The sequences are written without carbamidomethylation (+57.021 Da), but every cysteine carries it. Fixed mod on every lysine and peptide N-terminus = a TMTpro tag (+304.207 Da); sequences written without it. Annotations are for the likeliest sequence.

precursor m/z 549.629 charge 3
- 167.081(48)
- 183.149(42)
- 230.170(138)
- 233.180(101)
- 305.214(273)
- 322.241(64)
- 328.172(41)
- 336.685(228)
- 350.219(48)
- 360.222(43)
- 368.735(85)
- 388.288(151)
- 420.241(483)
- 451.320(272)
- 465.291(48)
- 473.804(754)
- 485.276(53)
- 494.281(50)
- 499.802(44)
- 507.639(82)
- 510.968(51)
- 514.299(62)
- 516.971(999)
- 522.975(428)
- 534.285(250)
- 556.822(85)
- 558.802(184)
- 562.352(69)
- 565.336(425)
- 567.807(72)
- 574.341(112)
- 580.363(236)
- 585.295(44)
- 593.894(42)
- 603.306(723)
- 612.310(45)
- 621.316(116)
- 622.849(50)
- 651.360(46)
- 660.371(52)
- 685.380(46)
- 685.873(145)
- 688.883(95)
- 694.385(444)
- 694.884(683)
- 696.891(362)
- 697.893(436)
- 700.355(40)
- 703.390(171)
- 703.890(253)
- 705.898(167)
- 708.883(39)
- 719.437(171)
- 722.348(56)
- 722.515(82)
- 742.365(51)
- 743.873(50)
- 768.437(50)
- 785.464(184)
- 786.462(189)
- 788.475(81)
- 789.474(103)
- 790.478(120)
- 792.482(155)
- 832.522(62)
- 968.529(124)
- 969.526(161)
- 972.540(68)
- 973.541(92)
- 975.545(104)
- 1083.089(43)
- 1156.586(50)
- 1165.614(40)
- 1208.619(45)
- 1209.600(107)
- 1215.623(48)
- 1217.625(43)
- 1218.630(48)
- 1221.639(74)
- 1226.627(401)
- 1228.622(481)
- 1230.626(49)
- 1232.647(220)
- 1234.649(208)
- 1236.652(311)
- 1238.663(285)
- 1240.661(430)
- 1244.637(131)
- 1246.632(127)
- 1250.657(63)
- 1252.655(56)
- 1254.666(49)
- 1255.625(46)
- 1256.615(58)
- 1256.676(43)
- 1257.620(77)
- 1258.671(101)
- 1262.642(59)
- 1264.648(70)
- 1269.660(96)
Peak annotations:
* 451.320 = y1
* 580.363 = y2
* 368.735 = y3++
* 473.804 = y5++
* 420.241 = b1
* 534.285 = b2
* 562.352 = y2-H2O
* 719.437 = y3-NH3
* 360.222 = y3-NH3++
* 832.522 = y4-NH3
* 465.291 = y5-NH3++
* 565.336 = y7-H3PO4++
* 603.306 = b3-H3PO4
* 700.355 = b4-H3PO4
* 485.276 = b6-H3PO4++
* 516.971 = prec-H3PO4+++
* 305.214 = tag ion
Ranked matches:
#1 DNS(ph)PLREK [99%]
Modified residues: phosphorylation on S3 | Chemical formula: C55[13C]14H118N15[15N]4O24P | Calculated monoisotopic mass: 1645.8686 Da | Backbone bonds with an ion: 6 of 7 | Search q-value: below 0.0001 | Taxon: Homo sapiens | Neutral mass: 1645.865 Da | Order not fixed by the main ion series: P4-L5

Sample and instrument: In terms of species, the sample is from Homo sapiens. Conditions of this sample: material: cortical organoids. The proteins underwent trypsin digestion. Precursors were fragmented using HCD; instrument: Orbitrap Fusion Lumos.